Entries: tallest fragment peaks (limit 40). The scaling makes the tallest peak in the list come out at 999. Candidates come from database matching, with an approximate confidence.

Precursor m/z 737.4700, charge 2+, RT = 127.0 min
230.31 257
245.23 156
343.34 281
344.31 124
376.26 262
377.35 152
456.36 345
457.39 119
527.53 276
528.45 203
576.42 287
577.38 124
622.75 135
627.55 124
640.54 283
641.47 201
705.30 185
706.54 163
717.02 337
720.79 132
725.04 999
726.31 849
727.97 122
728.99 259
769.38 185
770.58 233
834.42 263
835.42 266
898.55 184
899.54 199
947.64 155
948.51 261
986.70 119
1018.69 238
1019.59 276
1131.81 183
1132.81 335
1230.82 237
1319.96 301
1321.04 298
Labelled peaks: b1 (343.34) | y1 (376.26) | b2 (456.36) | b2 isotope (457.39) | b3 (527.53) | y3 (576.42) | y3 isotope (577.38) | b4 (640.54) | y4 (705.30) | b5 (769.38) | y5 (834.42) | b6 (898.55) | y6 (947.64) | y7 (1018.69) | y8 (1131.81)
Sequence: [+229.1629]-LLALQ[+0.9840]ESLK[+229.1629]
Confidence in the match: 99%
PTMs: a TMT 6/10/11-plex tag on the N-terminus, deamidation on Q5 and a TMT 6/10/11-plex tag on K9
Calculated mass: 1472.9220 Da
Explained intensity: 33%
Cleavages seen: 7 of 8
Source protein: Nucleolar GTP-binding protein 1 (PAPYR_7675, A0ABQ8UF03)

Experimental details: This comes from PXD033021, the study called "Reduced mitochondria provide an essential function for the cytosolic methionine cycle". Derived from Paratrimastix pyriformis. Sample conditions: material: cells; tmt channels: differential centrifugation subcellular fractions (LOPIT). The digestion used trypsin. Acquisition details: instrument Orbitrap Fusion, fragmentation CID. Low-resolution MS/MS; allow 0.5 m/z on fragment masses.